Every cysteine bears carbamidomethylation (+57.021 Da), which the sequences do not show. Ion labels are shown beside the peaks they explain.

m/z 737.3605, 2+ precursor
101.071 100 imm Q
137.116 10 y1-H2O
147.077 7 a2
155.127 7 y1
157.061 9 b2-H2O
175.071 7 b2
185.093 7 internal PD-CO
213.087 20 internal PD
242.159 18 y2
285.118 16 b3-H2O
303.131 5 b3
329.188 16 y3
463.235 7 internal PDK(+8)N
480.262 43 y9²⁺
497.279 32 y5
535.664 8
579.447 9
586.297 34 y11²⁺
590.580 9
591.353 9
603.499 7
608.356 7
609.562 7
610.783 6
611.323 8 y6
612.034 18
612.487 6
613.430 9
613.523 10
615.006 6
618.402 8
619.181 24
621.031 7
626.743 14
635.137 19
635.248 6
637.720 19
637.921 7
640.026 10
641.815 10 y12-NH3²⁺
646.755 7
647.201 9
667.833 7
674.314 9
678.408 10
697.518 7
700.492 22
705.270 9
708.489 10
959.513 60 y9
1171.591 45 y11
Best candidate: SSQPDPDK(+8)NPASSK(+8)
Match confidence: confident
Other candidates: none found
Elemental formula: C47[13C]12H96N14[15N]4O25; Calculated monoisotopic mass: 1472.7078 Da; Order not fixed by the main ion series: P4-D5, P6-K8, P10-A11

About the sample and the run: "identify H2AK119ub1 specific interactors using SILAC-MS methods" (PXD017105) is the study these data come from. Origin (species): Homo sapiens. Conditions of this sample: strain: HEK293T; material: nuclear extract pull-down; extract: mononucleosome pull-down, in-gel digest; bait: H2AK119ub1 mononucleosome and unmodified H2A mononucleosome mixed. Enzymatic digestion was performed using trypsin. Instrument used: Q Exactive. Fragmentation used: HCD.